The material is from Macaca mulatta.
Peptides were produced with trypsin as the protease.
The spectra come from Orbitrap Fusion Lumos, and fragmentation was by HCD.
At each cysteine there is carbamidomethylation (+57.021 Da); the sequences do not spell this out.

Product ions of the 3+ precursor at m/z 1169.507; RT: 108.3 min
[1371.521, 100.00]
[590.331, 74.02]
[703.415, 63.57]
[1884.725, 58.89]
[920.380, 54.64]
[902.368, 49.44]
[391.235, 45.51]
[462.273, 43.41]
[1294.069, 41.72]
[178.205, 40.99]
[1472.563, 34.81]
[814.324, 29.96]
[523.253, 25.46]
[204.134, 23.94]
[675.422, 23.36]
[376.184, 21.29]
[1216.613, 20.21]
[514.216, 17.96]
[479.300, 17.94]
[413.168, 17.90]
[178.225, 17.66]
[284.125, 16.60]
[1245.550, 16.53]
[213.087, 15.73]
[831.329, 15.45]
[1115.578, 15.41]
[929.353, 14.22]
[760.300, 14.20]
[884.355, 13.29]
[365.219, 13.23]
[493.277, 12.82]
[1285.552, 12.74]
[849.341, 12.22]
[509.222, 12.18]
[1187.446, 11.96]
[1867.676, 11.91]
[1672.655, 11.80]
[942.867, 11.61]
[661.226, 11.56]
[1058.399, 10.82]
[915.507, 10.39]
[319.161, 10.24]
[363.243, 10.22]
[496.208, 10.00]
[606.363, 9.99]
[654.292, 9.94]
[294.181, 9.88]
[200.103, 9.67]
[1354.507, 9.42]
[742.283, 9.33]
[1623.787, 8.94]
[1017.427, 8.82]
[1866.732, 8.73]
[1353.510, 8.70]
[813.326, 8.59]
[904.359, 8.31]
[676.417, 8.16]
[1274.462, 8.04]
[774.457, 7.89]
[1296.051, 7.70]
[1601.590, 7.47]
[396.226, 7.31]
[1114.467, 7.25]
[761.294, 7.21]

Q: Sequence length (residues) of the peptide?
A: It contains 34 residues.

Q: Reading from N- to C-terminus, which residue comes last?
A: Lysine, symbol K.

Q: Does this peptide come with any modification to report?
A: Yes, as follows: deamidation on N32.

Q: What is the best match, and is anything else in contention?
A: CSGTEGSVAAPPPVAQLPDAETPSEEDCMFGN(+0.98)GK (very high)

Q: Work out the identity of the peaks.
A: 200.103 [internal AQ], 204.134 [y2], 213.087 [internal PD], 284.125 [internal PDA], 294.181 [internal PPV], 319.161 [y3], 365.219 [internal PPVA], 376.184 [y4], 391.235 [internal PPPV], 396.226 [internal PVAQ], 413.168 [internal PDAE], 462.273 [internal PPPVA], 493.277 [internal PPVAQ], 514.216 [internal PDAET], 523.253 [y5], 590.331 [internal PPPVAQ], 606.363 [internal PPVAQL], 654.292 [y6], 661.226 [b7-H2O], 760.300 [b8-H2O], 814.324 [y7], 831.329 [b9-H2O], 849.341 [b9], 902.368 [b10-H2O], 920.380 [b10], 929.353 [y8], 942.867 [y17^2], 1017.427 [b11], 1058.399 [y9], 1114.467 [b12], 1187.446 [y10], 1245.550 [y23^2], 1274.462 [y11], 1285.552 [y24-NH3^2], 1294.069 [y24^2], 1353.510 [y12-H2O], 1354.507 [y12-NH3], 1371.521 [y12], 1472.563 [y13], 1601.590 [y14], 1672.655 [y15], 1866.732 [y17-H2O], 1867.676 [y17-NH3], 1884.725 [y17]

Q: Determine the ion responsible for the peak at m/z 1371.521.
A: m/z 1371.521 is y12: the last 12 residues (PSEEDCMFGNGK), charge 1+.

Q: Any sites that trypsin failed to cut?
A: Zero.

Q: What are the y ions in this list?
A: y2, y3, y4, y5, y6, y7, y8, y9, y10, y11, y12, y13, y14, y15, y17, y23 and y24.

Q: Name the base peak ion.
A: That's y12 at m/z 1371.521, in other words the last 12 residues (PSEEDCMFGNGK), charge 1+.